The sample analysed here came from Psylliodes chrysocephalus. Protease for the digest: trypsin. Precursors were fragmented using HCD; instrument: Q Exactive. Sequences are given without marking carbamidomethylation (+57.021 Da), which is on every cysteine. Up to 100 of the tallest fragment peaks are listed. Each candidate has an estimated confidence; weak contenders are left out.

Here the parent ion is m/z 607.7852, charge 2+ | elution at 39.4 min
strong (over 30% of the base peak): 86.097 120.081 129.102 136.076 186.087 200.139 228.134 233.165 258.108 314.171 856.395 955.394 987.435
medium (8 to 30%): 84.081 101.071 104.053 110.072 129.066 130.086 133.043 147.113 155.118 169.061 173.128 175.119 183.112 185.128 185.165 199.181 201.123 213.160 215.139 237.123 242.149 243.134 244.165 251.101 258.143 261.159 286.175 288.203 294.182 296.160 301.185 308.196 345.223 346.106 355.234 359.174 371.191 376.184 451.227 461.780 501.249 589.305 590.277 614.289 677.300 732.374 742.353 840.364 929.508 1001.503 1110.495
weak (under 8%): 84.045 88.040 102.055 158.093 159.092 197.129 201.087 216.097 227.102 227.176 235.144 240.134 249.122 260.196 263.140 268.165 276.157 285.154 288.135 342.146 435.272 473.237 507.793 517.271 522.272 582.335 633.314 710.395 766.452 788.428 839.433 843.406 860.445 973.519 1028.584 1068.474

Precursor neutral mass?
It is 1213.556 Da, since (m/z − 1.00728) × 2 gives that value.

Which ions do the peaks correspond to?
175.12	y1
451.23	y3
614.29	y4
742.35	y5
856.40	y6
987.44	y7
228.13	b2
359.17	b3
158.09	y1-17
342.15	b3-17
200.14	a2
84.05	imm(E-18)
86.10	imm(L/I)
101.07	imm(Q)
102.06	imm(E)
104.05	imm(M)
120.08	imm(F)
136.08	imm(Y)

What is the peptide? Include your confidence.
1. NLMNQYFER [confident, 98%]

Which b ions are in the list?
b2 and b3.

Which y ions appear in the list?
y1, y3, y4, y5, y6 and y7.

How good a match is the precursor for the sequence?
Compared with the calculated m/z (607.7848), the error amounts to +0.7 ppm.